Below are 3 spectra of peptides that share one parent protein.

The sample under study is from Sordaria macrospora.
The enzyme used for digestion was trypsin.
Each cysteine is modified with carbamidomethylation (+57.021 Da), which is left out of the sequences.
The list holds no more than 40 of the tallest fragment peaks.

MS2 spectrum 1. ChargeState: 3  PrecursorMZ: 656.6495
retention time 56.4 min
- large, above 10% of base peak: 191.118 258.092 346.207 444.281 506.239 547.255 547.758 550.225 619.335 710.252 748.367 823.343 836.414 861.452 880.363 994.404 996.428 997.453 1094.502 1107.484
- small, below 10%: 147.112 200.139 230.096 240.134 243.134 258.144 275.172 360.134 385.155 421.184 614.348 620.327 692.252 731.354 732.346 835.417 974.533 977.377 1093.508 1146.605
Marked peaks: 147.112: y1, 275.172: y2, 346.207: y3, 506.239: y4, 748.367: y6, 861.452: y7, 974.533: y8, 421.184: b4, 550.225: b5, 710.252: b6, 823.343: b7, 880.363: b8, 994.404: b9, 1107.484: b10, 258.144: y2-NH3, 692.252: b6-H2O, 977.377: b9-NH3, 243.134: internal IE, 360.134: internal CAQ
Likeliest peptide: HGPEECLGNIIELCAQK [99%]

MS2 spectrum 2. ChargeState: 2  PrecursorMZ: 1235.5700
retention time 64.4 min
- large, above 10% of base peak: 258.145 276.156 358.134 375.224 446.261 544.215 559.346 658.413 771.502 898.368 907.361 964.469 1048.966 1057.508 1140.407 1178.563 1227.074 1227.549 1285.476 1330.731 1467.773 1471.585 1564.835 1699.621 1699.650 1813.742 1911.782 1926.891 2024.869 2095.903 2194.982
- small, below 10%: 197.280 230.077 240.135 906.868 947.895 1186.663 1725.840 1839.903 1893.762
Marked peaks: 276.156: y2, 375.224: y3, 446.261: y4, 559.346: y5, 658.413: y6, 771.502: y7, 1186.663: y11, 1330.731: y13, 1467.773: y14, 1564.835: y15, 1839.903: y17, 1926.891: y18, 230.077: b3, 358.134: b4, 544.215: b5, 1140.407: b10, 1699.650: b16, 906.868: b17++, 1911.782: b18, 2024.869: b19, 2095.903: b20, 2194.982: b21, 258.145: y2-H2O, 898.368: b17-NH3++, 1893.762: b18-H2O, 947.895: b18-NH3++, 1227.074: prec-NH3++
Likeliest peptide: DGGQWSDCPHGSSVNDLVLAVEK [99%]

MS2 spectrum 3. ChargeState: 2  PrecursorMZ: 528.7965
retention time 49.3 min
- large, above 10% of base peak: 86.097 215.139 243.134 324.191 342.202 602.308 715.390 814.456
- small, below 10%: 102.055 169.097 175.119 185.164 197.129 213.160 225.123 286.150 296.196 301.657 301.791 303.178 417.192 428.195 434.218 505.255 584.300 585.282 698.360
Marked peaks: 175.119: y1, 303.178: y2, 434.218: y3, 505.255: y4, 602.308: y5, 301.657: y5++, 715.390: y6, 814.456: y7, 243.134: b2, 342.202: b3, 286.150: y2-NH3, 417.192: y3-NH3, 585.282: y5-NH3, 698.360: y6-NH3, 225.123: b2-H2O, 324.191: b3-H2O, 102.055: a1, 215.139: a2, 169.097: internal PA, 185.164: internal LV-CO, 213.160: internal LV, 428.195: internal PAMQ, 86.097: imm. L/I
Likeliest peptide: ELVLPAMQR [99%]

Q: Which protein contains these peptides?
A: Gamma interferon inducible lysosomal thiol reductase (SMACR_07058, A0A8S8ZDU8).

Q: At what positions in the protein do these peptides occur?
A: ELVLPAMQR (187-195), HGPEECLGNIIELCAQK (221-237), DGGQWSDCPHGSSVNDLVLAVEK (324-346).

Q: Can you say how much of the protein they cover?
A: 49/352 residues (14%).